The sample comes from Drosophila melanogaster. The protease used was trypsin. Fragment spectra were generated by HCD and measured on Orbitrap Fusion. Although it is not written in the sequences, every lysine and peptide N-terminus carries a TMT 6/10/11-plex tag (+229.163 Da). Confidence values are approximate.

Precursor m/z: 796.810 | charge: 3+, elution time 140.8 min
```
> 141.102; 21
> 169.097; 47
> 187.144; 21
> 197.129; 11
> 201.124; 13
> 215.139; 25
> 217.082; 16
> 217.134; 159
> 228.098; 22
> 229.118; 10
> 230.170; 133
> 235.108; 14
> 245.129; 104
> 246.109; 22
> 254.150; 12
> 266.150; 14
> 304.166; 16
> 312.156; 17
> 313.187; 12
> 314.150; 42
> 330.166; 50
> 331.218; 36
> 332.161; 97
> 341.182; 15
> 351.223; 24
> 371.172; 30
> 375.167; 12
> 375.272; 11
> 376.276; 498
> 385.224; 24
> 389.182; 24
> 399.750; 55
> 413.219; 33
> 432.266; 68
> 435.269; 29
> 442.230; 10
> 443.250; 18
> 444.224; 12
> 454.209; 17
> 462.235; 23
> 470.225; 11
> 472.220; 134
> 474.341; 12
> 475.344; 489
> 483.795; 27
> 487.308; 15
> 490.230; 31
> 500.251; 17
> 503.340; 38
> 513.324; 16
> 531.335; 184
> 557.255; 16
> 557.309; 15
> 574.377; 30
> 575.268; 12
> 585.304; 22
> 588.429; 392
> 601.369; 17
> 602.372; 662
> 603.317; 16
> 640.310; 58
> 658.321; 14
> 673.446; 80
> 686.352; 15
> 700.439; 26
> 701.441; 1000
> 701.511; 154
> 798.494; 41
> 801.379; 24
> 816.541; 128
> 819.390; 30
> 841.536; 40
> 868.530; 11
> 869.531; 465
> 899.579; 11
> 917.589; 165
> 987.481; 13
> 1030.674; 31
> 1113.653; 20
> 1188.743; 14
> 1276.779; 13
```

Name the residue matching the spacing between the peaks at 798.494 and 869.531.
Spacing 71.037 -> alanine (A), residue mass 71.037.

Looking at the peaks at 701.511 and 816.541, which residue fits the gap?
They sit 115.030 apart, and that matches aspartate (D) (residue mass 115.027).

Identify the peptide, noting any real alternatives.
1. TTVAVPAPFSGTLTDILVK: 99%

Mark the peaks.
141.10 = internal PA-CO | 169.10 = internal PA | 187.14 = internal TL-CO | 197.13 = internal VP | 201.12 = internal TV | 215.14 = internal TL | 217.08 = internal TD | 217.13 = internal PF-CO | 228.10 = internal SGT-H2O | 229.12 = internal DI | 230.17 = tag ion | 235.11 = internal FS | 245.13 = internal PF | 246.11 = internal SGT | 266.15 = internal PAP | 312.16 = internal LTD-H2O | 314.15 = internal PFS-H2O | 330.17 = internal LTD | 331.22 = b(1) | 332.16 = internal PFS | 376.28 = y(1) | 389.18 = internal PFSG | 413.22 = internal PAPF | 432.27 = b(2) | 443.25 = internal LTDI | 475.34 = y(2) | 490.23 = internal PFSGT | 500.25 = internal PAPFS | 503.34 = a(3) | 513.32 = b(3)-H2O | 531.34 = b(3) | 574.38 = a(4) | 588.43 = y(3) | 602.37 = b(4) | 603.32 = internal PFSGTL | 673.45 = a(5) | 701.44 = b(5) | 701.51 = y(4) | 798.49 = b(6) | 816.54 = y(5) | 841.54 = a(7) | 869.53 = b(7) | 899.58 = y(6)-H2O | 917.59 = y(6) | 1030.67 = y(7) | 1113.65 = b(9) | 1188.74 = y(9)

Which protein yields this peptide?
Dihydrolipoyllysine-residue succinyltransferase component of 2-oxoglutarate dehydrogenase complex, mitochondrial (Dlst, Q9VGQ1), residues 117 to 135.

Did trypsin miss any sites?
It has none.